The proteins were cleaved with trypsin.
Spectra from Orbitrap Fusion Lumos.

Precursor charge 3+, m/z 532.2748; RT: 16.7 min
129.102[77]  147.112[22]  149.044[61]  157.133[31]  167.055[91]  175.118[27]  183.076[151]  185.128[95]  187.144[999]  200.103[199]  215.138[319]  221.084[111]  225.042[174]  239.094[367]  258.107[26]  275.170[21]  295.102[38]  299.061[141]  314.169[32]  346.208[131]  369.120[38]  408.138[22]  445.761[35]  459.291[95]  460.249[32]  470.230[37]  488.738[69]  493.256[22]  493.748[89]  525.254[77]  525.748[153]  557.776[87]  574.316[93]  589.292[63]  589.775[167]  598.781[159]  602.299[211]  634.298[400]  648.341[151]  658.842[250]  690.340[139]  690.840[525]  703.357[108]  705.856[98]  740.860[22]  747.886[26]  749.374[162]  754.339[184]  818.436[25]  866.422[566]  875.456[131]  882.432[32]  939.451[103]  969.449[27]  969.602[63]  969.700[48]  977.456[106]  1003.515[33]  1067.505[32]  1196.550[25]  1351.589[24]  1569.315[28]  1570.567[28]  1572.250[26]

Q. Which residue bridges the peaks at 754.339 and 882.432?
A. The gap amounts to 128.093; the matching residue is lysine (K) at residue mass 128.095.

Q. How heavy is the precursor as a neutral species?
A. Result 1593.803 Da; calc: (m/z − 1.00728) × 3.

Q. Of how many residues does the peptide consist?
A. Length: 14 residues.

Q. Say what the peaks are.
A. y1 +R = 175.118; y6 = 754.339; y7 +K = 882.432; y8 +G = 939.451; y8²⁺ = 470.230; y9 +Q = 1067.505; y10 +E = 1196.550; y10²⁺ = 598.781; y11²⁺ +A = 634.298; y12²⁺ +L = 690.840; b2 +TL = 215.138; y4-CH4SO = 460.249; y5-CH4SO = 589.292; y6-CH4SO = 690.340; y7-CH4SO = 818.436; y8-CH4SO = 875.456; y9-CH4SO = 1003.515; y9-H2O²⁺ = 525.254; y9-NH3²⁺ = 525.748; y10-H2O²⁺ = 589.775; y11-CH4SO²⁺ = 602.299; y12-CH4SO²⁺ = 658.842; a2 = 187.144; internal LA-CO = 157.133; internal LA = 185.128; internal EQ = 258.107; internal LAE = 314.169

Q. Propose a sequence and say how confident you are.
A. TLLAEQGKTEM[Oxidation]TTR (high)

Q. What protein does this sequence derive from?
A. Axonemal dynein ligt chain (SS50377_16283, V6LHD5), residues 158 to 171.

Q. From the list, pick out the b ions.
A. b2.

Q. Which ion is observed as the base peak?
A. m/z 187.144, ion a2, the first 2 residues (TL), charge 1+, minus CO.

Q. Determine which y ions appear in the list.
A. y1, y6, y7, y8, y9, y10, y11 and y12.